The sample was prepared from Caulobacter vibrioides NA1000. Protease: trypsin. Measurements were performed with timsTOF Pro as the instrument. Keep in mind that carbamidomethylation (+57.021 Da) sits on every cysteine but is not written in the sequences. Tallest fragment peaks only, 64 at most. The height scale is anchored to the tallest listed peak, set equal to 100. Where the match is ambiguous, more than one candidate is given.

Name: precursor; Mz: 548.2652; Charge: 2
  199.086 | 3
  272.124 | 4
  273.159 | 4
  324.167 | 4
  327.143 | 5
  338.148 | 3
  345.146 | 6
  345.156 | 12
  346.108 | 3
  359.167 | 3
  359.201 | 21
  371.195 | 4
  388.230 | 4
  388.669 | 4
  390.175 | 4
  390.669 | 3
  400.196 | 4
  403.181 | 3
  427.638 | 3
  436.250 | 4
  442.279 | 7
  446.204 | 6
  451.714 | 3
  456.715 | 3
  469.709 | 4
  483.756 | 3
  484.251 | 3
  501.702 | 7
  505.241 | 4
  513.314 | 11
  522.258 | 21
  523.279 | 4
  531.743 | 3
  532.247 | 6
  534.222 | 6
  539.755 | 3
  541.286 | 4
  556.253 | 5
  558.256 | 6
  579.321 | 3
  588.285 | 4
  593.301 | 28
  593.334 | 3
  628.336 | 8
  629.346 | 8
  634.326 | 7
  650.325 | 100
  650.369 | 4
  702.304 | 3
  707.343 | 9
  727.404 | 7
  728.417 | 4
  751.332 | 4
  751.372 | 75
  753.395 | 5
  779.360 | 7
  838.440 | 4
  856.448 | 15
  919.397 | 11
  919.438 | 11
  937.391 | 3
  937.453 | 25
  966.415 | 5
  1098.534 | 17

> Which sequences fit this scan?
1. SAWTGAYPSR	0.99

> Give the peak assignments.
359.20 y3 | 522.26 y4 | 593.30 y5 | 650.33 y6 | 751.37 y7 | 937.45 y8 | 345.16 b3 | 446.20 b4 | 505.24 y4-17 | 919.44 y8-18 | 327.14 b3-18 | 556.25 b6-18 | 539.76 prec-17^2+